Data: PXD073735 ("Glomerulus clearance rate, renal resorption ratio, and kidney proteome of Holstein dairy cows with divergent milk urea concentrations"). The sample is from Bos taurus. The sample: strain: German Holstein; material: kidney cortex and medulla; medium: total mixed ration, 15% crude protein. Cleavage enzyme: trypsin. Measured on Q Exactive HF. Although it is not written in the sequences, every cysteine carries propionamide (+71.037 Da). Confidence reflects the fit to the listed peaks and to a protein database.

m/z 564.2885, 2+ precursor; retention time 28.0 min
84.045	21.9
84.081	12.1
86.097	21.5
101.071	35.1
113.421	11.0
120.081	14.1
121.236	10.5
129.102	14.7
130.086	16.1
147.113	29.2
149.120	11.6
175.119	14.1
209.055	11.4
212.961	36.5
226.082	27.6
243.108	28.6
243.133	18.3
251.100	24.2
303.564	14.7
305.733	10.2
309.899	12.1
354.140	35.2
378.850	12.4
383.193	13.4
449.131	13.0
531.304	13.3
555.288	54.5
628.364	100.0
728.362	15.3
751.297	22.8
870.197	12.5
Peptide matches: {"QNQEPGDLVK": "90%"}
Modifications: none
Intensity explained: 65%
Backbone bonds with an ion: 4 of 9
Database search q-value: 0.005
Measured neutral mass: 1126.562 Da
Peak annotations:
ion	m/z
y6	628.364
precursor-H2O(2+)	555.288
b3-NH3	354.140
a1	101.071
y1	147.113
b2	243.108
b2-NH3	226.082
b7-H2O	751.297
Imm-E-H2O	84.045
Imm-L/I	86.097
y1-NH3	130.086
y1-H2O	129.102
internal PGDL	383.193
y5	531.304
Imm-K-NH3	84.081